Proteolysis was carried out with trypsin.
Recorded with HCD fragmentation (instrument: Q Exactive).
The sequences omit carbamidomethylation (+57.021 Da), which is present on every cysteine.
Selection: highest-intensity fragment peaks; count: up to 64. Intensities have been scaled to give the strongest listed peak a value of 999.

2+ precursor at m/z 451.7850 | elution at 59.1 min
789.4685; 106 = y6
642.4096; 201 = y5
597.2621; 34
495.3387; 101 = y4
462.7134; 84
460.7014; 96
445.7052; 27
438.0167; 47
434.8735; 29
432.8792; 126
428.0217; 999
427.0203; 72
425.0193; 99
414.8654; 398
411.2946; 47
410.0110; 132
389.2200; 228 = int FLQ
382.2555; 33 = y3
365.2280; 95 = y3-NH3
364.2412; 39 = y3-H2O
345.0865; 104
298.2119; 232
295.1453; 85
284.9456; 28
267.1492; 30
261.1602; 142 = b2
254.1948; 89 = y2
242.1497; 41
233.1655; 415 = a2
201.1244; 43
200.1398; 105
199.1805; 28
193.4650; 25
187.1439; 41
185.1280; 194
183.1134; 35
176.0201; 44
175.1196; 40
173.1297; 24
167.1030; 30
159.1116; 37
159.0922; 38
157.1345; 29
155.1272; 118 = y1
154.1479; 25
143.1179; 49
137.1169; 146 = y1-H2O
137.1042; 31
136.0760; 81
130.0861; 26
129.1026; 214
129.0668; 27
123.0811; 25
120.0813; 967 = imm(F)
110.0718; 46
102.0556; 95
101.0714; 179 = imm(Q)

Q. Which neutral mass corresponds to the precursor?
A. By the relation M = (m/z − 1.00728) × 2, M is 901.555 Da.

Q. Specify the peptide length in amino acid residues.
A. It has 7 residues.

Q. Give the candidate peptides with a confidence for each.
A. LFFLQVK(+8)
How sure: 99%